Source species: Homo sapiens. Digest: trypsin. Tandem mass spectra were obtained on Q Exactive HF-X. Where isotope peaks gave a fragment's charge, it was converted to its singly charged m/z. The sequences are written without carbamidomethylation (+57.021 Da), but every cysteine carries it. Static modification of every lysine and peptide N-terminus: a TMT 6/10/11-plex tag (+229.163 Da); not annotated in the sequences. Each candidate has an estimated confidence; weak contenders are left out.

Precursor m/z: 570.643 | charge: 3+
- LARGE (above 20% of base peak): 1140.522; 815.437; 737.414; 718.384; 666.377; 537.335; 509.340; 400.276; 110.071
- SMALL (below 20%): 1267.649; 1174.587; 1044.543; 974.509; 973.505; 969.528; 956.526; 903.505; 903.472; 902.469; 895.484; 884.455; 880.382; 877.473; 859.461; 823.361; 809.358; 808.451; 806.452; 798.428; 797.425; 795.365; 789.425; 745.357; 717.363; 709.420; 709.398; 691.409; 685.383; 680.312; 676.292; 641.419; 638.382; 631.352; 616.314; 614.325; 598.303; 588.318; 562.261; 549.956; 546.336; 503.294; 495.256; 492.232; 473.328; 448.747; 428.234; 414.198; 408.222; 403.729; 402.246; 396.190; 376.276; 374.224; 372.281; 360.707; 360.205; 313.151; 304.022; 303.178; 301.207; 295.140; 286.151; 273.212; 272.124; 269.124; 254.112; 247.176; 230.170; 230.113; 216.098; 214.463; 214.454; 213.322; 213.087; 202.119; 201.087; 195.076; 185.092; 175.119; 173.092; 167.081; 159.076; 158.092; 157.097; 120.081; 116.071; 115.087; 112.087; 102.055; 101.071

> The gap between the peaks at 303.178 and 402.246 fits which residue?
For a gap of 99.068, the match is valine (V), with residue mass 99.068.

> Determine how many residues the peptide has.
14 residues in total.

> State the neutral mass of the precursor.
1708.907 Da. Working: subtract the proton mass 1.00728 from the m/z, then multiply by 3.

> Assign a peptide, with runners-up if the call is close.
{"AVHEAASPSQTVQR": "99%"}

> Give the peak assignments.
| m/z | ion |
|---|---|
| 175.119 | y1 |
| 303.178 | y2 |
| 402.246 | y3 |
| 503.294 | y4 |
| 631.352 | y5 |
| 718.384 | y6 |
| 815.437 | y7 |
| 408.222 | y7++ |
| 902.469 | y8 |
| 973.505 | y9 |
| 1044.543 | y10 |
| 301.207 | b1 |
| 400.276 | b2 |
| 537.335 | b3 |
| 666.377 | b4 |
| 737.414 | b5 |
| 808.451 | b6 |
| 895.484 | b7 |
| 158.092 | y1-NH3 |
| 286.151 | y2-NH3 |
| 614.325 | y5-NH3 |
| 797.425 | y7-H2O |
| 884.455 | y8-H2O |
| 360.205 | b5-H2O++ |
| 877.473 | b7-H2O |
| 273.212 | a1 |
| 372.281 | a2 |
| 509.340 | a3 |
| 638.382 | a4 |
| 709.420 | a5 |
| 157.097 | SP-CO internal |
| 159.076 | AS internal |
| 167.081 | SP-H2O internal |
| 173.092 | EA-CO internal |
| 185.092 | SP internal |
| 201.087 | EA internal |
| 202.119 | QT-CO internal |
| 216.098 | SQ internal |
| 230.113 | QT internal |
| 254.112 | EAA-H2O internal |
| 272.124 | EAA internal |
| 295.140 | PSQ-H2O internal |
| 313.151 | PSQ internal |
| 414.198 | PSQT internal |
| 101.071 | imm. Q |
| 102.055 | imm. E |
| 110.071 | imm. H |
| 112.087 | imm. R-NH3 |
| 230.170 | whole tag |

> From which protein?
Immunoglobulin epsilon heavy chain (P0DOX4), residues 526 to 539; number of other genes with the same peptide: 1.

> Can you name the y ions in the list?
y1, y2, y3, y4, y5, y6, y7, y8, y9 and y10.

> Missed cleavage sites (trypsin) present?
No missed sites.

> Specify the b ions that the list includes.
b1, b2, b3, b4, b5, b6 and b7.